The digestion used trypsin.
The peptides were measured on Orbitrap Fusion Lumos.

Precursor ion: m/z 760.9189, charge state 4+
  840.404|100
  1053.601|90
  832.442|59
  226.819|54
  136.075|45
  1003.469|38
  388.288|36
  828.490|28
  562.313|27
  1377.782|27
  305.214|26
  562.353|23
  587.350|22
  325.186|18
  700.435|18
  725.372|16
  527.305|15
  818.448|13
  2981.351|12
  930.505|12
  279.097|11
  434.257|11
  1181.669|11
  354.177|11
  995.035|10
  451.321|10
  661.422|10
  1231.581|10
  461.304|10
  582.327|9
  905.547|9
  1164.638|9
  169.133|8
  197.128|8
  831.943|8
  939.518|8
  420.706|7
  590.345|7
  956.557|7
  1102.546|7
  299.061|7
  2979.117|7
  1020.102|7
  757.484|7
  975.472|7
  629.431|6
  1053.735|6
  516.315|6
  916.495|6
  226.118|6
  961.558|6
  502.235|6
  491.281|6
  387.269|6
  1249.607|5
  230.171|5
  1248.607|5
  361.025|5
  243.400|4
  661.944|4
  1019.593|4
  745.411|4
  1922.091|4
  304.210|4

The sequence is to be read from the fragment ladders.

Neutral precursor mass: 3039.646 Da, from m/z 760.9189 at charge 4+.

y series | from C-terminus | start H2O + H+ (19.018):
y? 387.269: +368.251 = an unassigned stretch
y? 516.315: +129.046 = E
y? 587.350: +71.035 = A
y? 700.435: +113.085 = L/I
y? 828.490: +128.055 = Q
y? 956.557: +128.067 = Q
y? 1053.601: +97.044 = P
y? 1181.669: +128.068 = Q
y? 1377.782: +196.113 = perhaps P + V (order unknown)
Whole peptide (MH+) minus the last y ion: 1662.87 = an unassigned stretch

Reading the b ions from the N-terminus, with a proton (1.007) as the start:
b1 434.257: +433.250 = E with the terminal +304.21
b2 491.281: +57.024 = G
b3 562.313: +71.032 = A
b4 725.372: +163.059 = Y
b5 840.404: +115.032 = D
b6 1003.469: +163.065 = Y
b7 1102.546: +99.077 = V
b8 1231.581: +129.035 = E

Joining the ladders at b 1231.581 and y 1377.782: 432.30 = K(+304.21)

Putting the steps together: [TMTpro]-EGAYDYVEK[TMTpro]<gap 196.113>QPQQLAE<gap 368.251>. This is not a full sequence. L stands for leucine or isoleucine, which have the same mass.

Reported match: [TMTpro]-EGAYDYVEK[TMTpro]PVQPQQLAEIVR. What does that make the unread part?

196.113 Da is PV, whose residues add up to 196.121.
368.251 Da is IVR, whose residues add up to 368.254.
Whole peptide: calculated 3039.653 Da, measured 3039.646.

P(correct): 0.99
Explained peaks:
387.269	y3
516.315	y4
587.350	y5
700.435	y6
828.490	y7
956.557	y8
1053.601	y9
527.305	y9++
1181.669	y10
1377.782	y12
905.547	y13++
1019.593	y15++
434.257	b1
491.281	b2
562.313	b3
725.372	b4
840.404	b5
1003.469	b6
1102.546	b7
1231.581	b8
832.442	b9++
930.505	b11++
939.518	y8-NH3
1164.638	y10-NH3
582.327	y10-H2O++
1922.091	y14-NH3
961.558	y14-NH3++
975.472	a6
169.133	internal-PV-CO
197.128	internal-PV
226.118	internal-QP
279.097	internal-YD
325.186	internal-PVQ
354.177	internal-QPQ
562.353	internal-EK[TMTpro]
629.431	internal-K[TMTpro]PV
661.422	internal-VEK[TMTpro]
757.484	internal-K[TMTpro]PVQ
136.075	imm Y
305.214	intact tag
1020.102	y15++ isotope